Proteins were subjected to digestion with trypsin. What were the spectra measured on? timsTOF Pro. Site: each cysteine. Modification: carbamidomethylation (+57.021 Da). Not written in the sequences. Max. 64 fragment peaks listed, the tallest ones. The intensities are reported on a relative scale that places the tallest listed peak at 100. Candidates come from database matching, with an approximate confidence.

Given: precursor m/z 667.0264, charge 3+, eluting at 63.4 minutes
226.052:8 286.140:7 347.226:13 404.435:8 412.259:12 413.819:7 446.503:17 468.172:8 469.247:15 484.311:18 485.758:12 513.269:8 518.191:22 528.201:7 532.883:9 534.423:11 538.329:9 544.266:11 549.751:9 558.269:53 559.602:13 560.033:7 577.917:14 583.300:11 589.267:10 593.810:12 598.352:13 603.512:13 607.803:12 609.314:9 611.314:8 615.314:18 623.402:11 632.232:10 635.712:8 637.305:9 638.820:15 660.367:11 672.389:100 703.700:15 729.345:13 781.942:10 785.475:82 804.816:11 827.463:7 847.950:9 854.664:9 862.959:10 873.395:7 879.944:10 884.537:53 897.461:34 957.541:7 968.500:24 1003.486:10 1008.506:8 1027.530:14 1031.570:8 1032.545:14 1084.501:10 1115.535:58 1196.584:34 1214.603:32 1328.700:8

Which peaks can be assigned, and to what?
347.226 is y3; 672.389 is y6; 785.475 is y7; 884.537 is y8; 1031.570 is y9; 609.314 is y11++; 484.311 is b4; 598.352 is b5; 897.461 is b8; 968.500 is b9; 1115.535 is b10; 558.269 is b10++; 1214.603 is b11; 607.803 is b11++; 549.751 is b10-NH3++; 1196.584 is b11-H2O; 518.191 is int. PSDAM(ox)

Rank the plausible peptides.
IKLENPSDAM(ox)VLPEVISK
Est. probability: 0.99
Other possibilities: none

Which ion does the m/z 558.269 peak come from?
The ion observed at m/z 558.269 is b10++. It represents the first 10 residues (IKLENPSDAM), charge 2+.